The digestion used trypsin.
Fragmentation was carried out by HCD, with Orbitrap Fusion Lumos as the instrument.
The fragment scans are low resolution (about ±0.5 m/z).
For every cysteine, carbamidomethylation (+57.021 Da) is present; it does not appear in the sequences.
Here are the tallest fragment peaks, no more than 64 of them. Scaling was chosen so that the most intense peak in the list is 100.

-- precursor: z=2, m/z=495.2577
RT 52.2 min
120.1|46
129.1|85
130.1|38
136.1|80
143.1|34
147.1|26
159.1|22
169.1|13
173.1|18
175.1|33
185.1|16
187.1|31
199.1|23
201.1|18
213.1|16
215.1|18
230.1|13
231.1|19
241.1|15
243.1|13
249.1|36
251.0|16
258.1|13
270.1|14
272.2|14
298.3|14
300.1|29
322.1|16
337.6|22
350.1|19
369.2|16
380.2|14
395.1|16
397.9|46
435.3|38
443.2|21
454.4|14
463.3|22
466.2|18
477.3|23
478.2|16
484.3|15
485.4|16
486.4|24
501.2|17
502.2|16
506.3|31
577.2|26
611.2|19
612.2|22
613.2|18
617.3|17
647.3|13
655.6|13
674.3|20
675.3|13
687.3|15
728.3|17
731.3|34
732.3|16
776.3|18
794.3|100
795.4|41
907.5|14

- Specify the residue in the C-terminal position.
  R (arginine).

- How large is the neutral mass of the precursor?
  Mass (neutral) 988.501 Da, computed as (m/z − 1.00728) × 2.

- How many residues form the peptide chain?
  Residue count: 9.

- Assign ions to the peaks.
  175.1 -> y1+ +R; 322.1 -> y2+ +F; 435.3 -> y3+ +L; 506.3 -> y4+ +A; 577.2 -> y5+ +A; 674.3 -> y6+ +P; 731.3 -> y7+ +G; 484.3 -> b5+; 241.1 -> b2-H2O+; 395.1 -> b4-H2O+; 466.2 -> b5-H2O+; 231.1 -> a2+; 486.4 -> precursor-H2O++; 120.1 -> imm F; 732.3 -> y7+ M+1

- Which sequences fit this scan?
  EEGPAALFR (prob. 99%)

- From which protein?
  Mitochondrial carnitine/acylcarnitine carrier protein (A0A913X2X5), residues 271 to 279.

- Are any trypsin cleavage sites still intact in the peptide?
  It has none.

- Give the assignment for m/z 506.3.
  mz=506.3; ion=y4+; description=the last 4 residues (ALFR), charge 1+

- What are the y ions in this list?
  y1, y2, y3, y4, y5, y6 and y7.